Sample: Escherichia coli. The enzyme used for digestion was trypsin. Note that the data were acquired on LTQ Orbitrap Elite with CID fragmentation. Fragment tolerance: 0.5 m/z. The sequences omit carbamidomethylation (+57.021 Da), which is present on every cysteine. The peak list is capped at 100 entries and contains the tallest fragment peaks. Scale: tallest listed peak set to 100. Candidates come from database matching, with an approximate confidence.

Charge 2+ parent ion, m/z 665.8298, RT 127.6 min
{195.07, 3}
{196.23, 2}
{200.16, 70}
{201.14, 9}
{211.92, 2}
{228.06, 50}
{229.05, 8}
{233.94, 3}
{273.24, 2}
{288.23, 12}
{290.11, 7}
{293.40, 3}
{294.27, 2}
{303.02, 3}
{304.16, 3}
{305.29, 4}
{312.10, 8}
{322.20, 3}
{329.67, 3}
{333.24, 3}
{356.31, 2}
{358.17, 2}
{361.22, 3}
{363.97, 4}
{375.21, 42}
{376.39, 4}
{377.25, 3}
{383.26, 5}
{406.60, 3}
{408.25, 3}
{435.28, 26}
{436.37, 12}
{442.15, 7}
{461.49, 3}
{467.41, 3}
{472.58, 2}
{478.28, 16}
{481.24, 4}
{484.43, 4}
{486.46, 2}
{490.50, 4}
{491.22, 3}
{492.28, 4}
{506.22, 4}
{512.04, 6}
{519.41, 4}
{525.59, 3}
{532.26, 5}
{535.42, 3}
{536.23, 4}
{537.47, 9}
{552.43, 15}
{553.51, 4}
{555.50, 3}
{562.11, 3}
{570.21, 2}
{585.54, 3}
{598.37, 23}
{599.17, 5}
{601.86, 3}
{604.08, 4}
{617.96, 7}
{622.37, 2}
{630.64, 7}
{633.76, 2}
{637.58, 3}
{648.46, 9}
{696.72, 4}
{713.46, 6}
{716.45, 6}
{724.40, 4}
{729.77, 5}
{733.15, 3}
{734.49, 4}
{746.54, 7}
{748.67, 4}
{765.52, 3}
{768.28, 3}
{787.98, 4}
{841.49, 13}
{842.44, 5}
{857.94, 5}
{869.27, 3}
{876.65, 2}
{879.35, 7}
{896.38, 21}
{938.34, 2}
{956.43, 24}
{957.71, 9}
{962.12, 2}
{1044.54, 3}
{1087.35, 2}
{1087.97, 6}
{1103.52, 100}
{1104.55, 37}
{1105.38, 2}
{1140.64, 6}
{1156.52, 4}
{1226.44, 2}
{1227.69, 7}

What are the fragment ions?
288.23 y2, 435.28 y3, 598.37 y4, 713.46 y5, 841.49 y6, 956.43 y7, 1103.52 y8, 552.43 y8²⁺, 228.06 b2, 375.21 b3, 896.38 b7, 1156.52 b9, 358.17 b3-NH3, 879.35 b7-NH3, 200.16 a2, 376.39 b3 13C, 599.17 y4 13C, 842.44 y6 13C, 1104.55 y8 13C

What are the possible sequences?
NIFDQDYFIR (prob. 0.99)